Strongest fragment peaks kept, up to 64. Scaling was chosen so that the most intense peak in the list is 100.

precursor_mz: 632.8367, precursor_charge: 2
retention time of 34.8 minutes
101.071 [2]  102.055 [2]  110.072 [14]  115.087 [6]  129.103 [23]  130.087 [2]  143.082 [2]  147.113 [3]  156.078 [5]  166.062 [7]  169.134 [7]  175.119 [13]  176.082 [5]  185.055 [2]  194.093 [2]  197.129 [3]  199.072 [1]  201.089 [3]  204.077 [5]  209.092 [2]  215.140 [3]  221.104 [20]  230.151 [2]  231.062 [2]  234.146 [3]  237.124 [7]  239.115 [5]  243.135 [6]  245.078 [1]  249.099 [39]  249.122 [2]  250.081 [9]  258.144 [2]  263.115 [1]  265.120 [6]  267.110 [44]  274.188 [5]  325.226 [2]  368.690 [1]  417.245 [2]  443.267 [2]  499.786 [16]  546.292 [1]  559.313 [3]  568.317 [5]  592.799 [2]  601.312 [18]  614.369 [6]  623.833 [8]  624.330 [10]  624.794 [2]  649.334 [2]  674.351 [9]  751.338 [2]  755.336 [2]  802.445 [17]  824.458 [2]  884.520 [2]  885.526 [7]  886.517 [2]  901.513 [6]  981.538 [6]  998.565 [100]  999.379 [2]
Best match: EHPVKQELER, very high
Modifications: none
Elemental formula: C54H89N17O18
Calculated monoisotopic mass: 1263.6571 Da
Share of listed intensity explained: 65%
Protein match: Nuclear nucleic acid-binding protein C1D (C1D, Q13901)
Residues: 80-89
Species: Homo sapiens
Precursor neutral mass: 1263.659 Da
Fragment ions: 101.071 imm(Q), 102.055 a1, 110.072 imm(H), 169.134 int(PV-CO), 175.119 y1, 197.129 int(PV), 215.140 int(EL-CO), 239.115 a2, 243.135 int(EL), 249.099 b2-H2O, 267.110 b2, 325.226 int(PVK), 417.245 y3, 499.786 y8++, 546.292 y4, 559.313 y9-H2O++, 568.317 y9++, 623.833 precursor-H2O++, 624.330 precursor-NH3++, 674.351 y5, 802.445 y6, 901.513 y7, 981.538 y8-NH3, 998.565 y8

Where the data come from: The specimen is from Homo sapiens. Sample conditions: material: cell line; strain: PEO1. Digestion protease: trypsin. Fragment ions were generated by HCD.